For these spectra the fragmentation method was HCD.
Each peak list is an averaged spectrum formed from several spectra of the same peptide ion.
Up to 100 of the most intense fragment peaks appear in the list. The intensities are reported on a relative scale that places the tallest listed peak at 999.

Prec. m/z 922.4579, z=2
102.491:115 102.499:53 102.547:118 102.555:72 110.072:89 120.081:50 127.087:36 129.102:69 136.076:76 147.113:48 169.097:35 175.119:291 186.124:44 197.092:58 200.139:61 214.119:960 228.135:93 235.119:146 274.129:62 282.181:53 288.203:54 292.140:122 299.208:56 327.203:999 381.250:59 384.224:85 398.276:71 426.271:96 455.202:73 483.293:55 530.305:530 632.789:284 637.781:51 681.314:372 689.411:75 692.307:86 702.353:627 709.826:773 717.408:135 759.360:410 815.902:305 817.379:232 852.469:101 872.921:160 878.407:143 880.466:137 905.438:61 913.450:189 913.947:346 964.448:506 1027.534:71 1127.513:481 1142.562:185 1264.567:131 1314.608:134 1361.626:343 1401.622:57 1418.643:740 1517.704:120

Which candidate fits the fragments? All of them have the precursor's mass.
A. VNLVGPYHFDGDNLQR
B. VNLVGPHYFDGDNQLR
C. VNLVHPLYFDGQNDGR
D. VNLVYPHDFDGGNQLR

VNLVGPHYFDGDNQLR, labeled B.

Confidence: 99%
What each peak is: 110.072 [imm H] | 120.081 [imm F] | 136.076 [imm Y] | 175.119 [y1] | 186.124 [a2] | 197.092 [b2-NH3] | 200.139 [internal NL-CO] | 214.119 [b2] | 228.135 [internal NL] | 235.119 [internal PH] | 288.203 [y2] | 292.140 [internal GPH] | 299.208 [a3] | 327.203 [b3] | 384.224 [internal NLVG] | 398.276 [a4] | 426.271 [b4] | 455.202 [internal GPHY] | 483.293 [b5] | 530.305 [y4] | 632.789 [y10^2] | 681.314 [y11^2] | 689.411 [a7] | 702.353 [y6] | 709.826 [y12^2] | 717.408 [b7] | 759.360 [y13^2] | 815.902 [y14^2] | 817.379 [y7] | 852.469 [a8] | 872.921 [y15^2] | 880.466 [b8] | 913.450 [precursor-H2O^2] | 913.947 [precursor-NH3^2] | 964.448 [y8] | 1027.534 [b9] | 1127.513 [y9] | 1142.562 [b10] | 1264.567 [y10] | 1314.608 [b12] | 1361.626 [y11] | 1401.622 [y12-NH3] | 1418.643 [y12] | 1517.704 [y13]